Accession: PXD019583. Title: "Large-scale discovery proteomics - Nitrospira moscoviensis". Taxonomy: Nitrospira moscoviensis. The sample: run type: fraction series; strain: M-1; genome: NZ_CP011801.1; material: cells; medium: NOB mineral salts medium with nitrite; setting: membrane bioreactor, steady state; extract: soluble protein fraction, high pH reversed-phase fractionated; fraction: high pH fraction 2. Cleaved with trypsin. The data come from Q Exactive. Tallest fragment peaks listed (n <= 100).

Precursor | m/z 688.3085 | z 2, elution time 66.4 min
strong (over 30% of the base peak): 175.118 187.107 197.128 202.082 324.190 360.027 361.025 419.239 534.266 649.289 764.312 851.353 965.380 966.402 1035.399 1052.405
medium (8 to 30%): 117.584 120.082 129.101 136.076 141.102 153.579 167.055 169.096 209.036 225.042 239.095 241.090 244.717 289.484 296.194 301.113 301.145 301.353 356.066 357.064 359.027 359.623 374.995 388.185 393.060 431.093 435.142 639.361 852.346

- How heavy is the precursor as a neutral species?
  1374.602 Da, from (m/z − 1.00728) × 2.

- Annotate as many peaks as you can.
  y1+ +R at 175.118, y3+ +LM at 419.239, y4+ +D at 534.266, y5+ +D at 649.289, y6+ +D at 764.312, y7+ +S at 851.353, y8+ +N at 965.380, y9+ +S at 1052.405, b3+ +(-17.03)-QIV at 324.190, y9-NH3+ at 1035.399, a2+ at 197.128, a3+ at 296.194

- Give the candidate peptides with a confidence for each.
  (-17.03)-QIVSNSDDDLMR
Confidence: 99%

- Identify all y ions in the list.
  y1, y3, y4, y5, y6, y7, y8 and y9.

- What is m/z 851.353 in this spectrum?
  Ion y7+ is the peak at m/z 851.353: the last 7 residues (SDDDLMR), charge 1+.

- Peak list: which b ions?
  b3.